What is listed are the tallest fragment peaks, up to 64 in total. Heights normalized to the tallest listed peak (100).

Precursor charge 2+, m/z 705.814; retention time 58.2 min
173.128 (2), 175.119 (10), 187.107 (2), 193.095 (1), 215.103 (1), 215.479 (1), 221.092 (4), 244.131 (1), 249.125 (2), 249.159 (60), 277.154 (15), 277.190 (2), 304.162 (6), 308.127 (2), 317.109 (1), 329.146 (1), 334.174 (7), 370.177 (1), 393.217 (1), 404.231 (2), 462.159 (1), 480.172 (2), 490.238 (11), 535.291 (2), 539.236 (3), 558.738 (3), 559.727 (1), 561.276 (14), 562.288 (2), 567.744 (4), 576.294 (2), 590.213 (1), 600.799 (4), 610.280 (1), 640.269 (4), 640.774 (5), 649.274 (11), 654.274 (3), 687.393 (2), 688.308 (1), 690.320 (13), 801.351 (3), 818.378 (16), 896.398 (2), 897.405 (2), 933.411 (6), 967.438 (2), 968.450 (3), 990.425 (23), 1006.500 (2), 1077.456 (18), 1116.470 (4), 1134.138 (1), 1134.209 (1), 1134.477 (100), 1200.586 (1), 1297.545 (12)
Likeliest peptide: LYGSGDQEAWER 99%
Mods: none; Chemical formula: C61H87N17O22; Bonds covered: 11 of 11; Observed mass: 1409.613 Da; Stretches of unproven order: none
Peak labels:
173.128 2 ?
175.119 10 y1
187.107 2 ?
193.095 1 YG-CO internal
215.103 1 ?
215.479 1 ?
221.092 4 YG internal
244.131 1 ?
249.125 2 ?
249.159 60 a2
277.154 15 b2
277.190 2 ?
304.162 6 y2
308.127 2 ?
317.109 1 GSGD internal
329.146 1 QEA internal
334.174 7 b3
370.177 1 ?
393.217 1 ?
404.231 2 ?
462.159 1 ?
480.172 2 ?
490.238 11 y3
535.291 2 ?
539.236 3 y9++
558.738 3 y10-H2O++
559.727 1 ?
561.276 14 y4
562.288 2 ?
567.744 4 y10++
576.294 2 ?
590.213 1 ?
600.799 4 ?
610.280 1 ?
640.269 4 y11-H2O++
640.774 5 y11-H2O++ isotope
649.274 11 y11++
654.274 3 ?
687.393 2 ?
688.308 1 ?
690.320 13 y5
801.351 3 y6-NH3
818.378 16 y6
896.398 2 ?
897.405 2 ?
933.411 6 y7
967.438 2 ?
968.450 3 ?
990.425 23 y8
1006.500 2 ?
1077.456 18 y9
1116.470 4 y10-H2O
1134.138 1 ?
1134.209 1 ?
1134.477 100 y10
1200.586 1 ?
1297.545 12 y11

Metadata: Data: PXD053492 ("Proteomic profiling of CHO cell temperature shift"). Organism(s): Cricetulus griseus. Experimental condition: strain: CHO-K1 (monoclonal antibody producing); material: cells; medium: SFM-II; treatment: 37 °C (no shift). The digesting enzyme was trypsin. The instrument was Orbitrap Eclipse, and the fragmentation method was HCD.